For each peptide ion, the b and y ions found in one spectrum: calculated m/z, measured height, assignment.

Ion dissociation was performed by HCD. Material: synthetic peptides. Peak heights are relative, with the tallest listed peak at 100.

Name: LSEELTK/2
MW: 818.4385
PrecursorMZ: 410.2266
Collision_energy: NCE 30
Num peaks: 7
147.113 46 y1
201.123 18 b2
248.160 15 y2
361.245 8 y3
490.287 14 y4
619.330 30 y5
706.362 100 y6

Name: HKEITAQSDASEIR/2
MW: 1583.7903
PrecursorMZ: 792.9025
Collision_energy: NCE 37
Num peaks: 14
175.119 33 y1
266.161 38 b2
288.203 28 y2
395.204 14 b3
508.288 11 b4
575.315 46 y5
680.373 11 b6
777.374 16 y7
905.432 11 y8
976.469 30 y9
1077.517 66 y10
1190.601 42 y11
1319.644 100 y12
1447.739 23 y13

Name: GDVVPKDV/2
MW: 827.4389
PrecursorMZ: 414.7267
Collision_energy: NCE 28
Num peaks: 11
118.086 15 y1
173.056 8 b2
229.634 2 y4++
233.113 1 y2
272.124 42 b3
279.168 1 y5++
361.208 12 y3
371.193 5 b4
458.261 100 y4
557.329 31 y5
656.398 4 y6

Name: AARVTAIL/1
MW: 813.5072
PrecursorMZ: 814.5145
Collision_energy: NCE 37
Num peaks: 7
143.081 47 b2
245.186 17 y2
299.183 100 b3
398.251 16 b4
499.299 13 b5
570.336 40 b6
683.420 19 b7

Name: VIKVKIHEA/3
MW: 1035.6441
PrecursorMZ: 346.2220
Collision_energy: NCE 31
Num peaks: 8
219.098 9 y2
341.255 18 b3
356.156 100 y3
412.753 41 y7++
469.241 30 y4
597.336 38 y5
696.404 71 y6
824.499 21 y7

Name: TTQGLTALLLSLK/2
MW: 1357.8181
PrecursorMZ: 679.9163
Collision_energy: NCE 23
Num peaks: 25
147.113 5 y1
203.103 25 b2
260.197 5 y2
331.161 8 b3
347.229 27 y3
388.183 12 b4
429.787 1 y8++
460.313 15 y4
501.267 20 b5
573.397 15 y5
578.869 100 y11++
602.314 7 b6
629.392 12 y12++
673.352 4 b7
686.481 17 y6
757.518 24 y7
786.436 4 b8
858.566 58 y8
899.520 5 b9
971.650 11 y9
1012.604 6 b10
1028.671 50 y10
1099.636 1 b11
1156.730 25 y11
1257.778 1 y12

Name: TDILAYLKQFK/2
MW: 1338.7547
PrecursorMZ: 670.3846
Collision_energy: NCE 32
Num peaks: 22
147.113 23 y1
217.082 66 b2
294.181 21 y2
330.166 99 b3
413.745 3 y6++
422.240 25 y3
443.250 17 b4
449.263 10 y7++
505.805 22 y8++
514.287 14 b5
550.335 31 y4
562.347 20 y9++
619.861 6 y10++
663.419 28 y5
677.350 9 b6
790.435 4 b7
826.482 56 y6
897.519 100 y7
1010.603 54 y8
1046.588 8 b9
1123.687 8 y9
1193.656 2 b10

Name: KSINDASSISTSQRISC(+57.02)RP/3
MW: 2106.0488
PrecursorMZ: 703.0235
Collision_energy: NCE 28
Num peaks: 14
116.071 4 y1
216.134 9 b2
329.218 5 b3
558.288 9 b5
596.296 6 b12++
596.299 6 y10++
632.318 7 y5
696.357 6 y12++
739.873 21 y13++
775.391 44 y14++
832.905 30 y15++
889.926 60 y16++
946.468 48 y17++
989.984 100 y18++

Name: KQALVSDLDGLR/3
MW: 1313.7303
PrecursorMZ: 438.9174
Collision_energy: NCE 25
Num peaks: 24
175.119 7 y1
221.145 1 b4++
230.629 2 y4++
257.161 2 b2
270.679 3 b5++
287.171 8 y5++
288.203 3 y2
314.195 3 b6++
328.198 7 b3
344.685 1 y6++
345.224 58 y3
371.708 3 b7++
388.201 3 y7++
437.735 1 y8++
441.282 51 b4
460.251 100 y4
540.350 38 b5
573.336 36 y5
627.382 7 b6
688.362 22 y6
742.409 63 b7
775.394 29 y7
855.493 1 b8
874.463 1 y8